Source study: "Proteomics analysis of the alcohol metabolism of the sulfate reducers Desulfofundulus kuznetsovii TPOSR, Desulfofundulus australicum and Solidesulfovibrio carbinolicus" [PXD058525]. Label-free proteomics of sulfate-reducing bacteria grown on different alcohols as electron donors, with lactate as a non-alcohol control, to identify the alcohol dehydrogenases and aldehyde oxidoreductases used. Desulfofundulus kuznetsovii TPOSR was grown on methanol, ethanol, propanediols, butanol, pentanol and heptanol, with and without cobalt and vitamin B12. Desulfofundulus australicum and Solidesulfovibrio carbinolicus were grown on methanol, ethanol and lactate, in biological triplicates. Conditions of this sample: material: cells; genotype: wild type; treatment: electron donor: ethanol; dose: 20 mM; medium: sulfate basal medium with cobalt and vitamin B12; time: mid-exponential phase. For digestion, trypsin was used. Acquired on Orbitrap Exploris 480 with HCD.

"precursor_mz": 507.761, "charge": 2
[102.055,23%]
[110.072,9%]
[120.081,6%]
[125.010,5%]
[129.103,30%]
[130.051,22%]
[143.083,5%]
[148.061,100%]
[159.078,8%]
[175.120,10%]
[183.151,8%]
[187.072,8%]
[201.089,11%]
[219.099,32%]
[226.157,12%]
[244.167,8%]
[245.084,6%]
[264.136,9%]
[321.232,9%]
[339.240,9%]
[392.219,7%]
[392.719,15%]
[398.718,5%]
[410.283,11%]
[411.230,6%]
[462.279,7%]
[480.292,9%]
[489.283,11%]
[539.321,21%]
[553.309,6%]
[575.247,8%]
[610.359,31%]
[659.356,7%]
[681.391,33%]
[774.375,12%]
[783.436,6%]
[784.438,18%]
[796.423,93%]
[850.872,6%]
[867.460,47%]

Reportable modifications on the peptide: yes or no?
None.

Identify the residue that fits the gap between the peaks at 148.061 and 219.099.
The separation is 71.038, consistent with alanine (A) at residue mass 71.037.

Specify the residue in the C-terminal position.
E (glutamate).

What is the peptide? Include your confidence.
1. KPIAEAADAE [99%]

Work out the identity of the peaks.
y1 = 148.061, y2 = 219.099, b2 = 226.157, b3 = 339.240, b4 = 410.283, b5 = 539.321, b6 = 610.359, b7 = 681.391, b8 = 796.423, b8^2 = 398.718, b9 = 867.460, y1-H2O = 130.051, y2-H2O = 201.089, b3-H2O = 321.232, internal AA = 143.083, internal AD-CO = 159.078, internal AD = 187.072, imm(E) = 102.055

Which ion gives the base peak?
The ion y1 accounts for m/z 148.061: the last residue (E), charge 1+.